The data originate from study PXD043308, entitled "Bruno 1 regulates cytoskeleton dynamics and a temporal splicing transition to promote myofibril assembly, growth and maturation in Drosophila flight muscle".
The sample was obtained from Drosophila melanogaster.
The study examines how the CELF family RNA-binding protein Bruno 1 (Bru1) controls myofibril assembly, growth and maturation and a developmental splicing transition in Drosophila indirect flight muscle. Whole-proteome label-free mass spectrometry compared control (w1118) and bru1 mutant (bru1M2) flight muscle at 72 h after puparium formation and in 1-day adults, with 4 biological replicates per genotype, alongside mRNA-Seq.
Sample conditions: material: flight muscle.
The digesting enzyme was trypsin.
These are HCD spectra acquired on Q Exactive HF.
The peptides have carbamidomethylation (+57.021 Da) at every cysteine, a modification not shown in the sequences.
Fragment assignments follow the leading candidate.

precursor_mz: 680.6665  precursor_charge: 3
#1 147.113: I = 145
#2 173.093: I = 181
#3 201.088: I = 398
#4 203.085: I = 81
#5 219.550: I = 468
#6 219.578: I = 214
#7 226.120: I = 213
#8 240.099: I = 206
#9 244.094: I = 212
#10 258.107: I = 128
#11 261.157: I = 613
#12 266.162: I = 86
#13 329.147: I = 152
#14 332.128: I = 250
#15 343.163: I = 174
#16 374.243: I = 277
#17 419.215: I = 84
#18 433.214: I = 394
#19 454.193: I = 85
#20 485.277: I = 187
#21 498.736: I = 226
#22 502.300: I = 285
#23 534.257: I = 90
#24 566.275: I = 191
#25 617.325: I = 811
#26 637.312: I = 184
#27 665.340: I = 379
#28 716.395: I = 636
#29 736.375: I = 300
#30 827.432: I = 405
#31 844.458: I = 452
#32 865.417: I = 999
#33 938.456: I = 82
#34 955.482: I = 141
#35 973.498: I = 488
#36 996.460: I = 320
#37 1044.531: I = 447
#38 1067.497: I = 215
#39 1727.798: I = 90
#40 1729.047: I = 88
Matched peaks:
147.113: y1 +K
261.157: y2 +N
374.243: y3 +L
502.300: y4 +Q
617.325: y5 +D
716.395: y6 +V
844.458: y7 +Q
973.498: y8 +E
1044.531: y9 +A
266.162: b2 +KH
566.275: b5 +NDA
665.340: b6 +V
736.375: b7 +A
865.417: b8 +E
433.214: b8^2
996.460: b9 +M
498.736: b9^2
1067.497: b10 +A
534.257: b10^2
485.277: y4-NH3
827.432: y7-NH3
955.482: y8-H2O
173.093: internal AE-CO
201.088: internal AE
203.085: internal MA
240.099: internal EQ-H2O
244.094: internal DQ
258.107: internal EQ
329.147: internal AEQ
332.128: internal AEM
343.163: internal QVD
Possible identities:
  KHNDAVAEMAEQVDQLNK [0.99]
Modified residues: none; Calculated mass: 2038.9742 Da; Mass error: +1.7 ppm; Bonds covered: 14 of 17